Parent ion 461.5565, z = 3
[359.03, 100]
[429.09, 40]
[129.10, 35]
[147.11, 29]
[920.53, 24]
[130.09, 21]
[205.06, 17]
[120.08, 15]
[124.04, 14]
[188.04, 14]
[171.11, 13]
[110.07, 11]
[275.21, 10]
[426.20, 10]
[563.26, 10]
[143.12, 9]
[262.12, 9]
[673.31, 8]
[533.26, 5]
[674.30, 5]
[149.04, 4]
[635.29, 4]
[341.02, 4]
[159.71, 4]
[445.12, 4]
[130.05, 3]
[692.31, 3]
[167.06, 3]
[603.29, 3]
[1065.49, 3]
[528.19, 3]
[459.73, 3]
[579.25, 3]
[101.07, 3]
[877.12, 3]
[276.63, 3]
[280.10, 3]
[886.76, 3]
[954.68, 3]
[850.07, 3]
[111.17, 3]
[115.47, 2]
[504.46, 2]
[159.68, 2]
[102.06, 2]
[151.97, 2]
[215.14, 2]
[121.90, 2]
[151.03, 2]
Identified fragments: 147.11 is y1; 275.21 is y2; 426.20 is y3; 563.26 is y4; 459.73 is y7^2; 533.26 is y8^2; 635.29 is y10^2; 171.11 is b2; 579.25 is b5; 129.10 is y1-18; 130.09 is y1-17; 674.30 is y5-17; 603.29 is y10-64^2; 143.12 is a2; 101.07 is imm Q; 110.07 is imm H; 120.08 is imm F
Sequence: LGM(ox)FNIQHC(triox)KK
P(correct): 0.90
Alternatives: none in contention
Modified residues: oxidation on M3 and trioxidation on C9
Theoretical neutral mass: 1381.6482 Da
Mass error: -0.4 ppm
Intensity explained: 39%
Backbone bonds with an ion: 9 of 10
Protein match: Alpha-1-antitrypsin (SERPINA1, P01009)
Location: 248-258
Precursor neutral mass: 1381.648 Da

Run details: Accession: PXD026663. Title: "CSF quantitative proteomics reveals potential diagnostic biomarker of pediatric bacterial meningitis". Sample organism: Homo sapiens. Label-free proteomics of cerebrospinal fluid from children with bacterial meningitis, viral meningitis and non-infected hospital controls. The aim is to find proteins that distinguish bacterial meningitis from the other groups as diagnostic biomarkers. Conditions of this sample: material: cerebrospinal fluid. The sample was digested using trypsin. The instrument in this experiment was Q Exactive. Multiply charged fragments may be listed at their singly charged m/z, since the data were charge-deconvoluted.